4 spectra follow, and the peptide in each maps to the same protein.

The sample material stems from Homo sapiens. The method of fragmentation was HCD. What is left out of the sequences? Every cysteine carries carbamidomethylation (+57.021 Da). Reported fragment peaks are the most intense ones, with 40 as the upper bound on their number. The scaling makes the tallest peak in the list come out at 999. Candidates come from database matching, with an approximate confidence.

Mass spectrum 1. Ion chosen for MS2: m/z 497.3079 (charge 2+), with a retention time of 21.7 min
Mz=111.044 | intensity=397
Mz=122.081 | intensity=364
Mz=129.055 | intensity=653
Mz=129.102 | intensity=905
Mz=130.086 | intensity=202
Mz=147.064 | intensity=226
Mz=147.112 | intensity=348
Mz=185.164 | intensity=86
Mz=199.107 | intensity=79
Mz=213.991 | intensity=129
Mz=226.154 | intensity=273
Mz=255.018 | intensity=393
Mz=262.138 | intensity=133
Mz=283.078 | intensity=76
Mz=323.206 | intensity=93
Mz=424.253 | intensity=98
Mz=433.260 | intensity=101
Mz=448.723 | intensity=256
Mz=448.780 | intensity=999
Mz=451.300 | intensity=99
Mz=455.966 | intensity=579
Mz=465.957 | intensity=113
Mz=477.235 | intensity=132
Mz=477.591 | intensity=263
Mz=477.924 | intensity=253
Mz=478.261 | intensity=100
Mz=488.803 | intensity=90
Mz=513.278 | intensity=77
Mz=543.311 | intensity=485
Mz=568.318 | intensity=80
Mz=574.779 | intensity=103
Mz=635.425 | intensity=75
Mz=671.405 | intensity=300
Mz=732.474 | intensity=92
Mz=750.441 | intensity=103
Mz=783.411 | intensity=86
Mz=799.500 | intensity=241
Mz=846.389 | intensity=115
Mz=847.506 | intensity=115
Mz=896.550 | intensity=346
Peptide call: PPKKPALDK
Match probability: 99%
Peak annotations:
Mz=111.044 | intensity=397 | annotation=n/a
Mz=122.081 | intensity=364 | annotation=n/a
Mz=129.055 | intensity=653 | annotation=n/a
Mz=129.102 | intensity=905 | annotation=y(1)-H2O
Mz=130.086 | intensity=202 | annotation=y(1)-NH3
Mz=147.064 | intensity=226 | annotation=n/a
Mz=147.112 | intensity=348 | annotation=y(1)
Mz=185.164 | intensity=86 | annotation=n/a
Mz=199.107 | intensity=79 | annotation=n/a
Mz=213.991 | intensity=129 | annotation=n/a
Mz=226.154 | intensity=273 | annotation=b(4)++
Mz=255.018 | intensity=393 | annotation=n/a
Mz=262.138 | intensity=133 | annotation=y(2)
Mz=283.078 | intensity=76 | annotation=n/a
Mz=323.206 | intensity=93 | annotation=b(3)
Mz=424.253 | intensity=98 | annotation=b(8)++
Mz=433.260 | intensity=101 | annotation=n/a
Mz=448.723 | intensity=256 | annotation=n/a
Mz=448.780 | intensity=999 | annotation=y(8)++
Mz=451.300 | intensity=99 | annotation=b(4)
Mz=455.966 | intensity=579 | annotation=n/a
Mz=465.957 | intensity=113 | annotation=n/a
Mz=477.235 | intensity=132 | annotation=n/a
Mz=477.591 | intensity=263 | annotation=n/a
Mz=477.924 | intensity=253 | annotation=n/a
Mz=478.261 | intensity=100 | annotation=n/a
Mz=488.803 | intensity=90 | annotation=n/a
Mz=513.278 | intensity=77 | annotation=n/a
Mz=543.311 | intensity=485 | annotation=y(5)
Mz=568.318 | intensity=80 | annotation=n/a
Mz=574.779 | intensity=103 | annotation=n/a
Mz=635.425 | intensity=75 | annotation=int. PKKPAL
Mz=671.405 | intensity=300 | annotation=y(6)
Mz=732.474 | intensity=92 | annotation=b(7)
Mz=750.441 | intensity=103 | annotation=n/a
Mz=783.411 | intensity=86 | annotation=n/a
Mz=799.500 | intensity=241 | annotation=y(7)
Mz=846.389 | intensity=115 | annotation=n/a
Mz=847.506 | intensity=115 | annotation=b(8)
Mz=896.550 | intensity=346 | annotation=y(8)

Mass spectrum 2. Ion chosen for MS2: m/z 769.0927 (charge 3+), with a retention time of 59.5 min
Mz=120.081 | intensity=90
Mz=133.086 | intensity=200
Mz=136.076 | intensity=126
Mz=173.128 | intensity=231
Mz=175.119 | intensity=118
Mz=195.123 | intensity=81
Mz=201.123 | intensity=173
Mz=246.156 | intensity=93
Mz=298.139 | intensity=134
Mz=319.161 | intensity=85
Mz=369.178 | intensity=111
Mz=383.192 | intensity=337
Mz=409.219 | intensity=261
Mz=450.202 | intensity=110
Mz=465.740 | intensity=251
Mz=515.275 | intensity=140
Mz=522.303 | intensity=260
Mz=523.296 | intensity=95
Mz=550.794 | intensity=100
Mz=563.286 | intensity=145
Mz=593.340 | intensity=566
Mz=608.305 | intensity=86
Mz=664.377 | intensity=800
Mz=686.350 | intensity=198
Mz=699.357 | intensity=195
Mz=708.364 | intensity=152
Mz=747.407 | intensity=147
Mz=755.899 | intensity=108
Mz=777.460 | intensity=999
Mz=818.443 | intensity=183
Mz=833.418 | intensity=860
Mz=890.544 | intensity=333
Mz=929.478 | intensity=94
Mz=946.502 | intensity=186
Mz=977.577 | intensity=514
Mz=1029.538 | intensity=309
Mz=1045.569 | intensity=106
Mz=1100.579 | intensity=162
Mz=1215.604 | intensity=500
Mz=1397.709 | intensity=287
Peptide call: PPGGLTYFPVADLSIIAALYAR
Match probability: 99%
Peak annotations:
Mz=120.081 | intensity=90 | annotation=imm(F)
Mz=133.086 | intensity=200 | annotation=n/a
Mz=136.076 | intensity=126 | annotation=imm(Y)
Mz=173.128 | intensity=231 | annotation=int. LS-CO
Mz=175.119 | intensity=118 | annotation=y(1)
Mz=195.123 | intensity=81 | annotation=n/a
Mz=201.123 | intensity=173 | annotation=int. LS
Mz=246.156 | intensity=93 | annotation=y(2)
Mz=298.139 | intensity=134 | annotation=n/a
Mz=319.161 | intensity=85 | annotation=n/a
Mz=369.178 | intensity=111 | annotation=n/a
Mz=383.192 | intensity=337 | annotation=int. PVAD
Mz=409.219 | intensity=261 | annotation=y(3)
Mz=450.202 | intensity=110 | annotation=n/a
Mz=465.740 | intensity=251 | annotation=n/a
Mz=515.275 | intensity=140 | annotation=n/a
Mz=522.303 | intensity=260 | annotation=y(4)
Mz=523.296 | intensity=95 | annotation=n/a
Mz=550.794 | intensity=100 | annotation=n/a
Mz=563.286 | intensity=145 | annotation=n/a
Mz=593.340 | intensity=566 | annotation=y(5)
Mz=608.305 | intensity=86 | annotation=n/a
Mz=664.377 | intensity=800 | annotation=y(6)
Mz=686.350 | intensity=198 | annotation=b(7)
Mz=699.357 | intensity=195 | annotation=n/a
Mz=708.364 | intensity=152 | annotation=n/a
Mz=747.407 | intensity=147 | annotation=n/a
Mz=755.899 | intensity=108 | annotation=n/a
Mz=777.460 | intensity=999 | annotation=y(7)
Mz=818.443 | intensity=183 | annotation=n/a
Mz=833.418 | intensity=860 | annotation=b(8)
Mz=890.544 | intensity=333 | annotation=y(8)
Mz=929.478 | intensity=94 | annotation=n/a
Mz=946.502 | intensity=186 | annotation=n/a
Mz=977.577 | intensity=514 | annotation=y(9)
Mz=1029.538 | intensity=309 | annotation=b(10)
Mz=1045.569 | intensity=106 | annotation=n/a
Mz=1100.579 | intensity=162 | annotation=b(11)
Mz=1215.604 | intensity=500 | annotation=b(12)
Mz=1397.709 | intensity=287 | annotation=b(14)-H2O

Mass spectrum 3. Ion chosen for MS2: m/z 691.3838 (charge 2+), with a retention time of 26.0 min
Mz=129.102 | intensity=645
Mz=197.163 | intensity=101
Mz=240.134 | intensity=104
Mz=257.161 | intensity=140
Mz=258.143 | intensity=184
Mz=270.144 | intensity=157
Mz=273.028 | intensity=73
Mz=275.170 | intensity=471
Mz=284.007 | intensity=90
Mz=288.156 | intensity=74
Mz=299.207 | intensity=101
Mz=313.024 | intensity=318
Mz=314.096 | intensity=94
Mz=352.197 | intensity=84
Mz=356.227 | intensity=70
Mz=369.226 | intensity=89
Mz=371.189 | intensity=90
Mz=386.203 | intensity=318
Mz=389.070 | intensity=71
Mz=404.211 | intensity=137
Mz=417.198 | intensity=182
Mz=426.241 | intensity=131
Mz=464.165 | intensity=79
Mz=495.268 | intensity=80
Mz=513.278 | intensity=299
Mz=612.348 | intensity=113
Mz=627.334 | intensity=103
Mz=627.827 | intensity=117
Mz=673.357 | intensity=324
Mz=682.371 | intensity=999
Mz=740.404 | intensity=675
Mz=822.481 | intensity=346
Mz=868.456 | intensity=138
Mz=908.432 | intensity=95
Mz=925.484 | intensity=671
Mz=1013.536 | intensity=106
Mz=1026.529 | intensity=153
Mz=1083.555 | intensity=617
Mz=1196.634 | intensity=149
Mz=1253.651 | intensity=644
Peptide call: KGLGTGQGAVSGPPR
Match probability: 99%
Peak annotations:
Mz=129.102 | intensity=645 | annotation=n/a
Mz=197.163 | intensity=101 | annotation=n/a
Mz=240.134 | intensity=104 | annotation=int. AVS-H2O
Mz=257.161 | intensity=140 | annotation=n/a
Mz=258.143 | intensity=184 | annotation=int. AVS
Mz=270.144 | intensity=157 | annotation=n/a
Mz=273.028 | intensity=73 | annotation=n/a
Mz=275.170 | intensity=471 | annotation=n/a
Mz=284.007 | intensity=90 | annotation=n/a
Mz=288.156 | intensity=74 | annotation=n/a
Mz=299.207 | intensity=101 | annotation=b(3)
Mz=313.024 | intensity=318 | annotation=n/a
Mz=314.096 | intensity=94 | annotation=n/a
Mz=352.197 | intensity=84 | annotation=y(3)-NH3
Mz=356.227 | intensity=70 | annotation=b(4)
Mz=369.226 | intensity=89 | annotation=y(3)
Mz=371.189 | intensity=90 | annotation=n/a
Mz=386.203 | intensity=318 | annotation=n/a
Mz=389.070 | intensity=71 | annotation=n/a
Mz=404.211 | intensity=137 | annotation=n/a
Mz=417.198 | intensity=182 | annotation=n/a
Mz=426.241 | intensity=131 | annotation=y(4)
Mz=464.165 | intensity=79 | annotation=n/a
Mz=495.268 | intensity=80 | annotation=y(5)-H2O
Mz=513.278 | intensity=299 | annotation=y(5)
Mz=612.348 | intensity=113 | annotation=y(6)
Mz=627.334 | intensity=103 | annotation=y(14)++
Mz=627.827 | intensity=117 | annotation=n/a
Mz=673.357 | intensity=324 | annotation=n/a
Mz=682.371 | intensity=999 | annotation=prec-H2O++
Mz=740.404 | intensity=675 | annotation=y(8)
Mz=822.481 | intensity=346 | annotation=n/a
Mz=868.456 | intensity=138 | annotation=y(9)
Mz=908.432 | intensity=95 | annotation=n/a
Mz=925.484 | intensity=671 | annotation=y(10)
Mz=1013.536 | intensity=106 | annotation=b(12)
Mz=1026.529 | intensity=153 | annotation=y(11)
Mz=1083.555 | intensity=617 | annotation=y(12)
Mz=1196.634 | intensity=149 | annotation=y(13)
Mz=1253.651 | intensity=644 | annotation=y(14)

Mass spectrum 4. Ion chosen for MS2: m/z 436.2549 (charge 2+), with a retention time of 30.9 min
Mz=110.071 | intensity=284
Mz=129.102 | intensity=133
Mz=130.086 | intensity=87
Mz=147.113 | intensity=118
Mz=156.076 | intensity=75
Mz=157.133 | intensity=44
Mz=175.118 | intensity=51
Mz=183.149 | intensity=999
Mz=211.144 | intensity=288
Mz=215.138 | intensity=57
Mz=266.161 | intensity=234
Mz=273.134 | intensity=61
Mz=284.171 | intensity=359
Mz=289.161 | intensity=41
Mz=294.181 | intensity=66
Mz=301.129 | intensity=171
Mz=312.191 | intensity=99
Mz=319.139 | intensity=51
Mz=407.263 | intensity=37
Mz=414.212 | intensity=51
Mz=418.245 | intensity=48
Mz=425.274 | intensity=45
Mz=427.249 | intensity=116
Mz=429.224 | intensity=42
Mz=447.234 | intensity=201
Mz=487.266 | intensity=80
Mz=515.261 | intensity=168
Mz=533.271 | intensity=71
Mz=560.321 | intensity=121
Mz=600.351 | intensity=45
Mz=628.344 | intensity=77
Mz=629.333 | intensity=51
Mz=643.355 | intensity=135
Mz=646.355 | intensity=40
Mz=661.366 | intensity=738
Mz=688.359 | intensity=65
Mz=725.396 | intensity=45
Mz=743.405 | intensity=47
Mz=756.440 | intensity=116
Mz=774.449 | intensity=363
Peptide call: PLTLYHK
Match probability: 99%
Peak annotations:
Mz=110.071 | intensity=284 | annotation=imm(H)
Mz=129.102 | intensity=133 | annotation=y(1)-H2O
Mz=130.086 | intensity=87 | annotation=y(1)-NH3
Mz=147.113 | intensity=118 | annotation=y(1)
Mz=156.076 | intensity=75 | annotation=n/a
Mz=157.133 | intensity=44 | annotation=n/a
Mz=175.118 | intensity=51 | annotation=n/a
Mz=183.149 | intensity=999 | annotation=a(2)
Mz=211.144 | intensity=288 | annotation=b(2)
Mz=215.138 | intensity=57 | annotation=int. LT
Mz=266.161 | intensity=234 | annotation=y(2)-H2O
Mz=273.134 | intensity=61 | annotation=int. YH-CO
Mz=284.171 | intensity=359 | annotation=y(2)
Mz=289.161 | intensity=41 | annotation=n/a
Mz=294.181 | intensity=66 | annotation=b(3)-H2O
Mz=301.129 | intensity=171 | annotation=int. YH
Mz=312.191 | intensity=99 | annotation=b(3)
Mz=319.139 | intensity=51 | annotation=n/a
Mz=407.263 | intensity=37 | annotation=b(4)-H2O
Mz=414.212 | intensity=51 | annotation=int. LYH
Mz=418.245 | intensity=48 | annotation=n/a
Mz=425.274 | intensity=45 | annotation=b(4)
Mz=427.249 | intensity=116 | annotation=prec-H2O++
Mz=429.224 | intensity=42 | annotation=y(3)-H2O
Mz=447.234 | intensity=201 | annotation=y(3)
Mz=487.266 | intensity=80 | annotation=n/a
Mz=515.261 | intensity=168 | annotation=int. TLYH
Mz=533.271 | intensity=71 | annotation=n/a
Mz=560.321 | intensity=121 | annotation=y(4)
Mz=600.351 | intensity=45 | annotation=n/a
Mz=628.344 | intensity=77 | annotation=n/a
Mz=629.333 | intensity=51 | annotation=n/a
Mz=643.355 | intensity=135 | annotation=y(5)-H2O
Mz=646.355 | intensity=40 | annotation=n/a
Mz=661.366 | intensity=738 | annotation=y(5)
Mz=688.359 | intensity=65 | annotation=n/a
Mz=725.396 | intensity=45 | annotation=b(6)
Mz=743.405 | intensity=47 | annotation=n/a
Mz=756.440 | intensity=116 | annotation=y(6)-H2O
Mz=774.449 | intensity=363 | annotation=y(6)

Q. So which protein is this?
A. Menin (MEN1, O00255).

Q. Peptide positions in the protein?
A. PPGGLTYFPVADLSIIAALYAR (71-92), PLTLYHK (298-304), PPKKPALDK (494-502), KGLGTGQGAVSGPPR (502-516).

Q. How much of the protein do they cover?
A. The peptides include 52 of the 610 residues of the protein (9%).